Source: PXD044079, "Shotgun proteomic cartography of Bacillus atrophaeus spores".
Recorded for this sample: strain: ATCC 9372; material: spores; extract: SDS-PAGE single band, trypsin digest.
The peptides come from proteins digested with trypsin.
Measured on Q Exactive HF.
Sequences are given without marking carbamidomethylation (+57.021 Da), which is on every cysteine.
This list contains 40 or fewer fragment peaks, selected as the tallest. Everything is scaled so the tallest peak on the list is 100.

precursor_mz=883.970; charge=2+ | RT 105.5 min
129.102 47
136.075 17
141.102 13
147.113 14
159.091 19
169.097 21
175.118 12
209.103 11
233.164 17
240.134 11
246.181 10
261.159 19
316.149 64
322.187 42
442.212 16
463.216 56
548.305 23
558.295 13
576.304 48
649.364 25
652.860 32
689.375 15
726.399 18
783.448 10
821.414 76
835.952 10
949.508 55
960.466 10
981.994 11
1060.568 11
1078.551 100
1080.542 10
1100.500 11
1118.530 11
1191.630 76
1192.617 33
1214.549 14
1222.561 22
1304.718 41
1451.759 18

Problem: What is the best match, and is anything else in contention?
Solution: SDIFLIEKGDVVEFR, probability 0.99

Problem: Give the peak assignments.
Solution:
* 175.118 = y1
* 233.164 = int. IF-CO
* 261.159 = int. IF
* 316.149 = b3
* 322.187 = y2
* 463.216 = b4
* 548.305 = a5
* 558.295 = b5-H2O
* 576.304 = b5
* 649.364 = y5
* 652.860 = y11²⁺
* 726.399 = y12²⁺
* 821.414 = y7
* 949.508 = y8
* 1078.551 = y9
* 1191.630 = y10
* 1304.718 = y11

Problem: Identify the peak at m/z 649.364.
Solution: At m/z 649.364: y5, corresponding to the last 5 residues (VVEFR), charge 1+.

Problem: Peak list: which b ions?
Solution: b3, b4 and b5.